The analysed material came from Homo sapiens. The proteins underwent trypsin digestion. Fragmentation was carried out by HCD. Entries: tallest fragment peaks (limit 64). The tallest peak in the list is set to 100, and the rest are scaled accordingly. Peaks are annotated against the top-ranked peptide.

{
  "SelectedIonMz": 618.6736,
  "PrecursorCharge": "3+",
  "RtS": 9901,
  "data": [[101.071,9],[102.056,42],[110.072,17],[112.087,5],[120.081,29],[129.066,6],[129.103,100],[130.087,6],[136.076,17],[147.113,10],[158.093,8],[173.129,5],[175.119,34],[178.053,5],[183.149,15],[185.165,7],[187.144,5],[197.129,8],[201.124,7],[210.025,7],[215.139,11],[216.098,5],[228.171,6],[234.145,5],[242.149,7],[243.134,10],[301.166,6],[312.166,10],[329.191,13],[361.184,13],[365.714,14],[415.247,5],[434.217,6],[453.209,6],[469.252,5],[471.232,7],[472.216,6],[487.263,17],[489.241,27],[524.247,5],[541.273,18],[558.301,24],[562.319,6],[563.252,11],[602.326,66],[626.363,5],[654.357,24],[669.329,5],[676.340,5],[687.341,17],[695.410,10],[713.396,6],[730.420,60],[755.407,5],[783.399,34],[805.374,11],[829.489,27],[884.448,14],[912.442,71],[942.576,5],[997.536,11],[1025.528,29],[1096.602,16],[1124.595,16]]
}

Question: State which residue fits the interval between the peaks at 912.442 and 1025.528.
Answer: Subtraction gives 113.086, which matches the residue mass of leucine or isoleucine (L/I) (113.084).

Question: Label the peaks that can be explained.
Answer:
- y1 +R, 175.119
- y3 +GE, 361.184
- y4 +Q, 489.241
- y5 +L, 602.326
- y6 +K, 730.420
- y6 2+, 365.714
- y7 +V, 829.489
- y7 2+, 415.247
- y8 +L, 942.576
- b5, 541.273
- b6 +L, 654.357
- b7 +E, 783.399
- b8 +E, 912.442
- b9 +L, 1025.528
- b10 +V, 1124.595
- y1-NH3, 158.093
- y4-H2O, 471.232
- y4-NH3, 472.216
- y6-NH3, 713.396
- b4-NH3, 453.209
- b5-NH3, 524.247
- a6, 626.363
- a7, 755.407
- a8, 884.448
- a9, 997.536
- a10, 1096.602
- internal LE-CO, 215.139
- internal VK, 228.171
- internal LQ, 242.149
- internal LE, 243.134
- immonium Q, 101.071
- immonium E, 102.056
- immonium R-NH3, 112.087

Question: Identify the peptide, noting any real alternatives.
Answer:
1) [Acetyl]-AERAALEELVKLQGER - 99%

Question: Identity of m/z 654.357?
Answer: m/z 654.357 is due to b6, that is, the first 6 residues (AERAAL), charge 1+.

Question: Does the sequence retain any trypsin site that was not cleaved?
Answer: The sequence shows 2: after R3 and K11.

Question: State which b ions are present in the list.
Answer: b5, b6, b7, b8, b9 and b10.

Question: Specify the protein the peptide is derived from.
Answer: Histidine--tRNA ligase, cytoplasmic (HARS1, P12081), residues 2 to 17.